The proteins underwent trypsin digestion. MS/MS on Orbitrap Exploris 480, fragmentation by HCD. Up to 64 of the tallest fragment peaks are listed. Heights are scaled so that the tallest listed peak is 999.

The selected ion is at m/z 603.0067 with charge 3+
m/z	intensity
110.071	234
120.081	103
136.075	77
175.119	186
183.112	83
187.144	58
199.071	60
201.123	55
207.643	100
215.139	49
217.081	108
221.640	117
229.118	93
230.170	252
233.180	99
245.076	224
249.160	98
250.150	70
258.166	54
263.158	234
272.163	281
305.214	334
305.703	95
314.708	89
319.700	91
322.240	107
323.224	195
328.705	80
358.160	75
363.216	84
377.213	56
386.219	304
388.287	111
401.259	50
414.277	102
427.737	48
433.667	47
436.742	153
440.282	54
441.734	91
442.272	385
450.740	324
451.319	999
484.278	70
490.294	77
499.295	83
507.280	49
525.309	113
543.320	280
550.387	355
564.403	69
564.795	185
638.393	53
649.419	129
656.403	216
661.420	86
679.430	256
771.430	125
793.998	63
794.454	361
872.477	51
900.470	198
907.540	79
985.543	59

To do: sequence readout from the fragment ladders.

Precursor: m/z 603.0067; charge: 3+; neutral mass: 1805.998 Da.

y ladder as read from the C-terminus, with water plus a proton (19.018) as the base:
y1 451.319: +432.301 = K(+304.21)
y2 550.387: +99.068 = V
y3 679.430: +129.043 = E
y4 794.454: +115.024 = D
y5 907.540: +113.086 = L/I
Delta (MH+ - last y): 899.47 = residues not identified by this step

b series | from N-terminus | start H+ (1.007):
b1 442.272: +441.265 = H with the terminal +304.21
b2 543.320: +101.048 = T
b3 656.403: +113.083 = L/I
b4 771.430: +115.027 = perhaps D
b5 900.470: +129.040 = perhaps E

Together the steps give (tmtpro)-HTL<115.027><129.040>LDEVK(tmtpro), with each open stretch written as its mass. L is written for L/I.

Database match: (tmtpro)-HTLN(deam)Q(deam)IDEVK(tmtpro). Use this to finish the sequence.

- N(deam): calculated 115.027, observed 115.027
- Q(deam): calculated 129.043, observed 129.040
Calculated mass 1806.002 Da; observed 1805.998 Da.

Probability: 99%
Explained peaks: 451.319 -> y1; 550.387 -> y2; 679.430 -> y3; 794.454 -> y4; 907.540 -> y5; 442.272 -> b1; 221.640 -> b1^2; 543.320 -> b2; 272.163 -> b2^2; 656.403 -> b3; 328.705 -> b3^2; 771.430 -> b4; 386.219 -> b4^2; 900.470 -> b5; 450.740 -> b5^2; 507.280 -> b6^2; 564.795 -> b7^2; 661.420 -> y3-18; 525.309 -> b2-18; 263.158 -> b2-18^2; 638.393 -> b3-18; 319.700 -> b3-18^2; 377.213 -> b4-18^2; 441.734 -> b5-18^2; 414.277 -> a1; 872.477 -> a5; 187.144 -> int. TL-28; 201.123 -> int. LN(deam)-28; 215.139 -> int. TL; 217.081 -> int. N(deam)Q(deam)-28; 229.118 -> int. LN(deam); 245.076 -> int. N(deam)Q(deam); 358.160 -> int. LN(deam)Q(deam); 110.071 -> imm. H; 305.214 -> whole tag